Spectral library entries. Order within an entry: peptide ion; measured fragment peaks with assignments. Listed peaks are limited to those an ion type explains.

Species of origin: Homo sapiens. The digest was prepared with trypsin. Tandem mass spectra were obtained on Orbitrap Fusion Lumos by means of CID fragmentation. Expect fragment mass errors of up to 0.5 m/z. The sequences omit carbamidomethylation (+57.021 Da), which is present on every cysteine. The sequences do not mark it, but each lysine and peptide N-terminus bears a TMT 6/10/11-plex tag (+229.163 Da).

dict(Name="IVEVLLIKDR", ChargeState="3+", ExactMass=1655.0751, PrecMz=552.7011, ms2=[(175.03,78,"y1"),(343.18,35,"b1"),(442.25,27,"b2"),(543.86,51,"y7++"),(546.73,32,"parent-H2O+++"),(571.27,77,"b3"),(572.29,15,"b3 isotope"),(630.26,33,"y3-NH3"),(657.50,107,"y9++"),(670.31,67,"b4"),(671.33,21,"b4 isotope"),(684.04,59,"b8++"),(741.54,999,"b9++"),(760.37,15,"y4"),(783.39,69,"b5"),(784.36,28,"b5 isotope"),(896.49,28,"b6"),(897.52,11,"b6 isotope")])
Confidence: 99%

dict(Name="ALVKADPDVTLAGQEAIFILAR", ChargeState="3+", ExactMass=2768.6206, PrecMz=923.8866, ms2=[(528.84,999,"b6++"),(634.95,213,"b8++"),(684.43,54,"b9++"),(732.36,18,"y6"),(791.53,88,"b11++"),(803.38,28,"y7"),(827.04,182,"b12++"),(855.49,44,"b13++"),(984.15,51,"b15++"),(1056.51,34,"b6"),(1060.47,32,"y9"),(1076.02,26,"b17++"),(1117.42,94,"y10"),(1118.49,48,"y10 isotope"),(1149.64,30,"b18++"),(1188.55,97,"y11"),(1189.47,48,"y11 isotope"),(1301.55,22,"y12"),(1402.53,23,"y13"),(1501.68,69,"y14"),(1502.66,43,"y14 isotope"),(1713.75,246,"y16"),(1714.77,239,"y16 isotope")])
Confidence: 99%

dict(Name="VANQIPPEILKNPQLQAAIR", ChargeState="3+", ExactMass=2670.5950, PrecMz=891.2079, ms2=[(329.15,40,"b1"),(400.22,36,"b2"),(514.25,46,"b3"),(614.27,44,"a4"),(642.28,284,"b4"),(643.27,60,"b4 isotope"),(671.37,36,"y6"),(684.41,57,"y10++"),(727.39,82,"a5"),(740.99,95,"y11++"),(755.35,519,"b5"),(756.31,91,"b5 isotope"),(797.57,146,"y12++"),(831.43,147,"b11++"),(852.58,39,"b6"),(878.41,106,"y8-H2O"),(896.37,124,"y8"),(897.40,40,"y8 isotope"),(910.59,68,"y14++"),(959.06,999,"y15++"),(1010.44,144,"y9"),(1015.67,150,"y16++"),(1078.38,69,"b8"),(1136.70,100,"y18++"),(1172.22,211,"y19++"),(1192.47,66,"b18++"),(1249.55,98,"b19++"),(1367.66,55,"y10"),(1917.01,67,"y15"),(1917.89,44,"y15 isotope")])
Confidence: 99%